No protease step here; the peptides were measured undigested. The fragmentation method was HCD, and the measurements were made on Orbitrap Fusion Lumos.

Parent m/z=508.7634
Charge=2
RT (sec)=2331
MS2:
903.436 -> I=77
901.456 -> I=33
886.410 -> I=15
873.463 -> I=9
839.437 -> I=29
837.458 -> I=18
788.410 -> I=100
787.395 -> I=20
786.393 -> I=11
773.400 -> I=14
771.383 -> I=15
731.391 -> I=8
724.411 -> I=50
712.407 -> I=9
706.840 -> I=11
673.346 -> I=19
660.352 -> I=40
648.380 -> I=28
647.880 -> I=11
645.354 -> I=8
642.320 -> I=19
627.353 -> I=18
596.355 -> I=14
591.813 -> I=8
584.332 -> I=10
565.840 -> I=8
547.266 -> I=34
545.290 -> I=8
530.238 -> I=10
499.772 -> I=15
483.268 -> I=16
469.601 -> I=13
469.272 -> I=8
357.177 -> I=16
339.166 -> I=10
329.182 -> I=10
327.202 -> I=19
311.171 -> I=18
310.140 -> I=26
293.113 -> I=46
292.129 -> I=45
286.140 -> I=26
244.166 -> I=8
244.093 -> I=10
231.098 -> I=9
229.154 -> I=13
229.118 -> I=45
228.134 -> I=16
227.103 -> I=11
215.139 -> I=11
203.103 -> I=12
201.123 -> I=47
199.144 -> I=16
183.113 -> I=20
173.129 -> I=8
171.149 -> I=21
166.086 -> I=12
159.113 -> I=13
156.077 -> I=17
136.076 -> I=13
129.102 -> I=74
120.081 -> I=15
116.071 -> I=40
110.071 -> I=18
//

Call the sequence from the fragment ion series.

The precursor, m/z 508.7634 with charge state 2+, has neutral mass 1015.512 Da.

y ions: C-terminus first, starting mass water plus a proton (19.018):
y1 116.071: +97.053 = P
y? 547.266: +431.195 = a stretch of undetermined residues
y? 660.352: +113.086 = L/I
y? 731.391: +71.039 = A
y? 788.410: +57.019 = G
y? 903.436: +115.026 = D
Interval from the last y ion to the full peptide (MH+): 113.08 = L/I

Reading from the N-terminal end, the b series starts at a proton (1.007):
b2 229.118: +228.111 = a gap that fits D + L/I, or E + V, or M + P (order open)
b3 286.140: +57.022 = G
b4 357.177: +71.037 = A
b? 773.400: +416.223 = a stretch of undetermined residues
b? 901.456: +128.056 = Q
Subtract the last b ion from the whole peptide (MH+, less water): 97.05 = P

Between the cleavages of b 773.400 and y 547.266, by the precursor mass: 303.14 = a gap that fits M(+15.99) + R (order open)

Together the steps give LDGAL{303.14}QP, with each open stretch written as its mass. Mass does not tell L from I, so L stands for either.

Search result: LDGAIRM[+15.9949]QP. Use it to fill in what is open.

The gap of 303.14 is RM[+15.9949], calculated 303.137.
Peptide mass: 1015.512 Da (calculated).

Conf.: 99%
Assignments: 116.071 = y1 | 201.123 = a2 | 227.103 = y2-NH3 | 229.118 = b2 | 244.093 = internal DGA | 286.140 = b3 | 329.182 = a4 | 339.166 = b4-H2O | 357.177 = b4 | 483.268 = y4-CH4SO | 530.238 = y4-NH3 | 545.290 = internal IRM[+15.9949]Q | 547.266 = y4 | 596.355 = y5-CH4SO | 660.352 = y5 | 724.411 = y7-CH4SO | 731.391 = y6 | 771.383 = y7-NH3 | 773.400 = b7 | 788.410 = y7 | 837.458 = b8-CH4SO | 839.437 = y8-CH4SO | 873.463 = a8 | 886.410 = y8-NH3 | 901.456 = b8 | 903.436 = y8